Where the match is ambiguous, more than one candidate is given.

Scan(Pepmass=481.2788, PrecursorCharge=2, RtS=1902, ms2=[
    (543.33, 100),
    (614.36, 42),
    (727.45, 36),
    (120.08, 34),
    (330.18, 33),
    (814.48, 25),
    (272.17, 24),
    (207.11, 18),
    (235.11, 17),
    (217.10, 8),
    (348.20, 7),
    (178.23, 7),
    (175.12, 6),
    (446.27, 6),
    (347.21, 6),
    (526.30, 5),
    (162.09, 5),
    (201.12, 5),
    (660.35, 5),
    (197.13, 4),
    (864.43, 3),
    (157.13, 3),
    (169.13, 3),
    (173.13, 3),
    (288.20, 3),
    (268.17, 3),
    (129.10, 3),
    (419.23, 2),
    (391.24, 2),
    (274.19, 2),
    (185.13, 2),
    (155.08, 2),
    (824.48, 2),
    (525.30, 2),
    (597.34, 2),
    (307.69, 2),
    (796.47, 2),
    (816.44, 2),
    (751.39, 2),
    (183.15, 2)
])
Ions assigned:
120.08	imm. F
157.13	internal LA-28
169.13	internal PV-28
173.13	internal SL-28
175.12	y1
185.13	internal LA
197.13	internal PV
201.12	internal SL
207.11	a2
217.10	b2-18
235.11	b2
268.17	internal APV
272.17	y5^2
307.69	y6^2
330.18	b3-18
347.21	y3
348.20	b3
419.23	b4
446.27	y4
526.30	y5-17
543.33	y5
597.34	b6-18
614.36	y6
727.45	y7
796.47	y8-18
814.48	y8
Ranked matches:
  FSLAPVATR	0.99
Mods: none
Elemental formula: C44H72N12O12
Theoretical neutral mass: 960.5393 Da
Error: +3.9 ppm
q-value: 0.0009
Measured neutral mass: 960.543 Da
Order not shown by the fragments: A7-T8

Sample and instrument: Origin (species): Pyropia haitanensis. Experimental condition: material: thalli; treatment: hydrated (control). Protease used: trypsin. Peptides were fragmented with HCD and the spectra were recorded on Orbitrap Fusion Lumos.